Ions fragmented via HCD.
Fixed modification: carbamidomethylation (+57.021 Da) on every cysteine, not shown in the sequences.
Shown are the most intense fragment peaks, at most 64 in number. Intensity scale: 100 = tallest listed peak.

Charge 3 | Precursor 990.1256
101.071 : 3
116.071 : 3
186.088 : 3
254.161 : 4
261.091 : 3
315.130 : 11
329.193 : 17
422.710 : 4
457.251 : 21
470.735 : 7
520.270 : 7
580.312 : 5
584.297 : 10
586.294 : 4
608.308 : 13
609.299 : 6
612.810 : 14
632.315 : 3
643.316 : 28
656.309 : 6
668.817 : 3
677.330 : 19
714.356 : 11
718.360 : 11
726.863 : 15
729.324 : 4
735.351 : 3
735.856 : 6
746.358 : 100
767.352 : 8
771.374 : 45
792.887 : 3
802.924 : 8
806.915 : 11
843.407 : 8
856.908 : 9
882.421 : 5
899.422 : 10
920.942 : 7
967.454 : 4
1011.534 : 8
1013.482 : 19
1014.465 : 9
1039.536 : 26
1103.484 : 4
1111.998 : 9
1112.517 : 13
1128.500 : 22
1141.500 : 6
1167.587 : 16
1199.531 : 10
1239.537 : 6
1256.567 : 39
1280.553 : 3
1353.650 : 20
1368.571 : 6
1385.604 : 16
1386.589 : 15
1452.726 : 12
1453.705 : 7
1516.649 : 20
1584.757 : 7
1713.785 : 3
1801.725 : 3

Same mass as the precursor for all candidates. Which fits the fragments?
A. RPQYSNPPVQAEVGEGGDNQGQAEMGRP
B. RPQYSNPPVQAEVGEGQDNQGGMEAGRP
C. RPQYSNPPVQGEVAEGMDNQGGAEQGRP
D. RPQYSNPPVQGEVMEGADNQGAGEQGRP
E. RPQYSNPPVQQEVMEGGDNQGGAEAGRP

Option D. b and y ions matched to peaks: 12 for A, 12 for B, 27 for C, 31 for D and 15 for E.

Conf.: 0.99
Assignments: y_1 +P at 116.071, y_3 +GR at 329.193, y_4 +Q at 457.251, y_5 +E at 586.294, y_6 +G at 643.316, y_7 +A at 714.356, y_8 +G at 771.374, y_9 +Q at 899.422, y_10 +N at 1013.482, y_11 +D at 1128.500, y_12 +A at 1199.531, y_13 +G at 1256.567, y_14 +E at 1385.604, y_15 +M at 1516.649, y_22²⁺ at 1111.998, b_2 +RP at 254.161, b_5 +QYS at 632.315, b_6 +N at 746.358, b_7 +P at 843.407, b_8²⁺ +P at 470.735, b_9 +V at 1039.536, b_9²⁺ at 520.270, b_10 +Q at 1167.587, b_10²⁺ at 584.297, b_11²⁺ +G at 612.810, b_12 +E at 1353.650, b_12²⁺ at 677.330, b_13 +V at 1452.726, b_13²⁺ at 726.863, b_15²⁺ +ME at 856.908, b_17²⁺ +GA at 920.942, y_13-NH3 at 1239.537, y_14-NH3 at 1368.571, y_22-NH3²⁺ at 1103.484, b_6-NH3 at 729.324, b_12-NH3²⁺ at 668.817, b_13-NH3²⁺ at 718.360, a_9 at 1011.534, int. QG at 186.088, int. ME at 261.091, int. QGE at 315.130, int. PPVQGE at 608.308, Q immonium at 101.071